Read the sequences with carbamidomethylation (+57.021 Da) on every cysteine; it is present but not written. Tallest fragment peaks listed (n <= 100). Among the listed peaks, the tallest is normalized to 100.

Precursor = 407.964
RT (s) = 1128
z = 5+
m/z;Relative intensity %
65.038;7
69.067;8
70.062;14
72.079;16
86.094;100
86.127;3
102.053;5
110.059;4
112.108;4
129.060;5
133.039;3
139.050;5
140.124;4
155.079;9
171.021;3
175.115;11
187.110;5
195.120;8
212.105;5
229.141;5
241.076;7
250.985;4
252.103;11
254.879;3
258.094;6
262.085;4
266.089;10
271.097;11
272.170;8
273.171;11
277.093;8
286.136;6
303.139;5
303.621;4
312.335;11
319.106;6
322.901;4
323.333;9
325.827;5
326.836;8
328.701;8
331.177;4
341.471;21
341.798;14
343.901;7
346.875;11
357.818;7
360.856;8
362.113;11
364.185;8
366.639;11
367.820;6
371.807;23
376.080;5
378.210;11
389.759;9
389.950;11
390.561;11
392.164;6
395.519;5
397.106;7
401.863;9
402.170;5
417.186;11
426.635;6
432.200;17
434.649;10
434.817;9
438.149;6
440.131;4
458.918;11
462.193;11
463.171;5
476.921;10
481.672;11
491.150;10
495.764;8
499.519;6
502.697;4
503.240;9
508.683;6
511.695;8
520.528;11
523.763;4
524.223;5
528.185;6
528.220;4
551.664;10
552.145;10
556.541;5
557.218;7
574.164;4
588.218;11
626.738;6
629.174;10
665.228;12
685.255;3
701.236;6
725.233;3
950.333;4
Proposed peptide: unassigned

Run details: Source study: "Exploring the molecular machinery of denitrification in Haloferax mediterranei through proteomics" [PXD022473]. Source species: Haloferax mediterranei ATCC 33500. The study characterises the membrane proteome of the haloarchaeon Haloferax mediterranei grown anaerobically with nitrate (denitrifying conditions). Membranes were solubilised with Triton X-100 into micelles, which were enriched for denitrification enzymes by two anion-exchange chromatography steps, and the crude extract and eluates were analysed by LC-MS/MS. Experimental condition: strain: R-4 (ATCC 33500); material: membrane fraction (detergent micelles); genotype: wild type; treatment: anaerobic with 50 mM nitrate (denitrifying); time: 6 days anaerobic incubation; medium: 20% salt water with 0.5% yeast extract; extract: Triton X-100 solubilised membrane proteins; method: reversed-phase peptide LC, positive ESI QTOF, Auto MS/MS. Cleavage enzyme: trypsin. The method of fragmentation was CID.